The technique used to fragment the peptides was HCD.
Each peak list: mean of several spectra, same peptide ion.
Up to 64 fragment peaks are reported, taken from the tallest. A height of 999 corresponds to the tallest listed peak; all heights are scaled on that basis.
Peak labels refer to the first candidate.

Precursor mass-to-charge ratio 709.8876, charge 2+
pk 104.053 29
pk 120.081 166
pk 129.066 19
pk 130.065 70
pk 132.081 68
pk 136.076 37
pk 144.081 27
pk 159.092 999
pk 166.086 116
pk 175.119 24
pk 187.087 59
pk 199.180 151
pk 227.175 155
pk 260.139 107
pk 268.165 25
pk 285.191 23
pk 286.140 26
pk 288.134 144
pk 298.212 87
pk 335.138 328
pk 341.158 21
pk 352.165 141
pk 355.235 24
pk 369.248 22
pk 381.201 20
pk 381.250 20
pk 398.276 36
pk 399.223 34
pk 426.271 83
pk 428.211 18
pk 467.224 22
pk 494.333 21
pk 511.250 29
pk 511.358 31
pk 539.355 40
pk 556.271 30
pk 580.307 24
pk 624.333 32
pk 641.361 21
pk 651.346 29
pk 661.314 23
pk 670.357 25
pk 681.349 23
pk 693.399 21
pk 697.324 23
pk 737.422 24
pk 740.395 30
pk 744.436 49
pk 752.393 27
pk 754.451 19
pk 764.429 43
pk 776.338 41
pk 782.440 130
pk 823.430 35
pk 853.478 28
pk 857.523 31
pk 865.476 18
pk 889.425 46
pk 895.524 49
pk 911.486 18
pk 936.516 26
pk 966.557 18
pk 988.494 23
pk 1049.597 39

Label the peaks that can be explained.
159.092,immonium W
120.081,immonium F
227.175,b2
199.180,a2
288.134,int TW
352.165,y2
782.440,b9
166.086,y1
260.139,int TW-CO
298.212,b3
426.271,b5
895.524,b10
764.429,b9-H2O
539.355,b6
1049.597,b12-H2O
398.276,a5
511.358,a6
286.140,int IGD
369.248,b4
693.399,b8-H2O
754.451,a9
129.066,int AG
966.557,b11

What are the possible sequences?
LLAAGIGDALATWF, probability 0.99